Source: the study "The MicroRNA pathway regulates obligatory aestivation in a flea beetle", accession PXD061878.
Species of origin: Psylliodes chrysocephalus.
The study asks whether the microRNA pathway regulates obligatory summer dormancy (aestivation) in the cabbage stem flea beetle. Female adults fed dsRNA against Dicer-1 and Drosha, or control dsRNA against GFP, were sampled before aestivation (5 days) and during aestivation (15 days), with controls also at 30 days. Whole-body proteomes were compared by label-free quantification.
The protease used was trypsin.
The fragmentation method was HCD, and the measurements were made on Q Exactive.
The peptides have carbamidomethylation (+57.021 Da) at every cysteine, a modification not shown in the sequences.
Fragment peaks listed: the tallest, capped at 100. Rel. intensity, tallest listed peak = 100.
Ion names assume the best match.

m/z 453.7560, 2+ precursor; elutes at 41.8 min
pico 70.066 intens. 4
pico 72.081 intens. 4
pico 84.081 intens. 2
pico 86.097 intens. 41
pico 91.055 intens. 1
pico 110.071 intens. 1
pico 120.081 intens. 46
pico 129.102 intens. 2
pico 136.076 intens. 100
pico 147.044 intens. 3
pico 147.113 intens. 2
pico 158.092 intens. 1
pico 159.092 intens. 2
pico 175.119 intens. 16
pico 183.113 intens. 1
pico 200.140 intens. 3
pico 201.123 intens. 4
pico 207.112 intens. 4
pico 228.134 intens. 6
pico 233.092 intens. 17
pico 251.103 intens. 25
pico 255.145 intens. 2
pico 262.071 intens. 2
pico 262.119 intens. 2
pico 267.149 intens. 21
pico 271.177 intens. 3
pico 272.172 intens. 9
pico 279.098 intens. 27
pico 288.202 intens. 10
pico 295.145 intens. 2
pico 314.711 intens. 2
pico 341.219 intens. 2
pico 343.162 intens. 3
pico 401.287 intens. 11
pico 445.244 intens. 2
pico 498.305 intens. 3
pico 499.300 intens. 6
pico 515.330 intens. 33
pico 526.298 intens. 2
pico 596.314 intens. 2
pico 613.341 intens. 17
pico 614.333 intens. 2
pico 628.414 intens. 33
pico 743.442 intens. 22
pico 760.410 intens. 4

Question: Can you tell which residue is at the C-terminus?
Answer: R (arginine).

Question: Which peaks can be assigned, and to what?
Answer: 86.097 (imm L/I) | 136.076 (imm Y) | 158.092 (y1-17) | 175.119 (y1) | 200.140 (int(IN-28)) | 228.134 (int(IN)) | 251.103 (a2) | 271.177 (y2-17) | 279.098 (b2) | 288.202 (y2) | 314.711 (y5(2+)) | 341.219 (int(INI)) | 343.162 (int(DIN)) | 401.287 (y3) | 445.244 (parent-17(2+)) | 498.305 (y4-17) | 515.330 (y4) | 628.414 (y5) | 743.442 (y6)

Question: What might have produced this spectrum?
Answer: YDINILR (high, 99%)

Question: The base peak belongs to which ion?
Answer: mz=136.076; ion=imm Y; description=the immonium ion of tyrosine

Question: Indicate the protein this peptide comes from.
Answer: Uncharacterized protein (PSYICH_LOCUS4432, A0A9P0GA08), residues 433 to 439.

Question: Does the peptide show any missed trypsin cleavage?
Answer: Zero.